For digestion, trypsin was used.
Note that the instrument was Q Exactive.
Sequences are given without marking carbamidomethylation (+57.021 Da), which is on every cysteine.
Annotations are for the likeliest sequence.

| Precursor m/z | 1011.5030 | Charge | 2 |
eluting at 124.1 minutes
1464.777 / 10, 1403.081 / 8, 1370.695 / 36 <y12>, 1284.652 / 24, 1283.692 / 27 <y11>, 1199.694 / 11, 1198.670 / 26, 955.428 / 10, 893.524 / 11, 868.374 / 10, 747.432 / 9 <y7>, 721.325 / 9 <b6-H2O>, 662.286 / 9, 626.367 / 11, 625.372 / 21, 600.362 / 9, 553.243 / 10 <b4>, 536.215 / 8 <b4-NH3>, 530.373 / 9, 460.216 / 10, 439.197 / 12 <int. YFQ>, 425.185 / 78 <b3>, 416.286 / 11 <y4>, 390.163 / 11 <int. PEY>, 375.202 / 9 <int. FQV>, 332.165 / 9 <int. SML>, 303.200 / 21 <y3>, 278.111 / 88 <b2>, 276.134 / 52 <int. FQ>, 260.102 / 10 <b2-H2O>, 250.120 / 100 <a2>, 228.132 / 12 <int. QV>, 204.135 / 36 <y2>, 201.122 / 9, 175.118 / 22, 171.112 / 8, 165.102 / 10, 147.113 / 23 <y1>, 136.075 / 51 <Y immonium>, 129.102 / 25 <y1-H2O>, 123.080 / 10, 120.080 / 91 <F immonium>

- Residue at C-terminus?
  K = lysine.

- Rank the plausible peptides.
  1) NYFQVSPEYFSMLLVGK [0.99]

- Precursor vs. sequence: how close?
  Compared with the calculated m/z (1011.5057), the error amounts to -2.7 ppm.

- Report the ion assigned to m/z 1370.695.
  That peak, m/z 1370.695, is y12: the last 12 residues (SPEYFSMLLVGK), charge 1+.